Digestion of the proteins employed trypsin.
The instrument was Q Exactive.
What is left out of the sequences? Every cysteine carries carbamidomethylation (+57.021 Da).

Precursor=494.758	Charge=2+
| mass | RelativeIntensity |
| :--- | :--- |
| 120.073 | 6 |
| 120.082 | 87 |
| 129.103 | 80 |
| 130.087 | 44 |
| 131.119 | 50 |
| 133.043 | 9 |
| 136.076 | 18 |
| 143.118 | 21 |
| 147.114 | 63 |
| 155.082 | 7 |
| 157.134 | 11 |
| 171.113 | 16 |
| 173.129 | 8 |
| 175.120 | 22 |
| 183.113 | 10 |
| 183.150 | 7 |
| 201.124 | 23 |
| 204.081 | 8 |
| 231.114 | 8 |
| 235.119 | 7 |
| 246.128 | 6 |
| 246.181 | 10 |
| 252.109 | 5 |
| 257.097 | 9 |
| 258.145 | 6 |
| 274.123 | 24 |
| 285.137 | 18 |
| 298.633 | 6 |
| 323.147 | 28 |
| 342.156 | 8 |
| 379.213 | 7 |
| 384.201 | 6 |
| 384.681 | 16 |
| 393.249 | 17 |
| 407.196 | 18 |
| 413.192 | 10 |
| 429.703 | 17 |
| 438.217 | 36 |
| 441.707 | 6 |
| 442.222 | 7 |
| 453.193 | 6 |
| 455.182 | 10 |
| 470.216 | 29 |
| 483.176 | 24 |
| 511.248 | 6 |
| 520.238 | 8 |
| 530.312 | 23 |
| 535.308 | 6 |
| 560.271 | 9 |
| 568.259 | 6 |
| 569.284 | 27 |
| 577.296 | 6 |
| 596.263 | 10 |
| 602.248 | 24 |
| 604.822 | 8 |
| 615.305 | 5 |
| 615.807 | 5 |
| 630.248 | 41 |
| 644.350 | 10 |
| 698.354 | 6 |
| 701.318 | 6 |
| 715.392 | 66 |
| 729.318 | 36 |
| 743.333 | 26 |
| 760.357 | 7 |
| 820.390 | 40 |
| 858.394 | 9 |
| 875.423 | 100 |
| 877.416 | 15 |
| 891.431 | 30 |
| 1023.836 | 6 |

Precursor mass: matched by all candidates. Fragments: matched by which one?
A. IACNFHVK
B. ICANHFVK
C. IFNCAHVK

Selected: B, ICANHFVK.

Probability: 0.99
Explained peaks: 120.082 = Imm-F, 129.103 = y1-H2O, 130.087 = y1-NH3, 133.043 = Imm-C(cam), 147.114 = y1, 246.128 = a2, 246.181 = y2, 252.109 = internal NH, 274.123 = b2, 285.137 = internal HF, 298.633 = b5²⁺, 323.147 = internal ANH, 393.249 = y3, 413.192 = b7-NH3²⁺, 429.703 = y7-NH3²⁺, 438.217 = y7²⁺, 470.216 = internal ANHF, 483.176 = internal CANH, 530.312 = y4, 596.263 = b5, 644.350 = y5, 698.354 = y6-NH3, 715.392 = y6, 743.333 = b6, 858.394 = y7-NH3, 875.423 = y7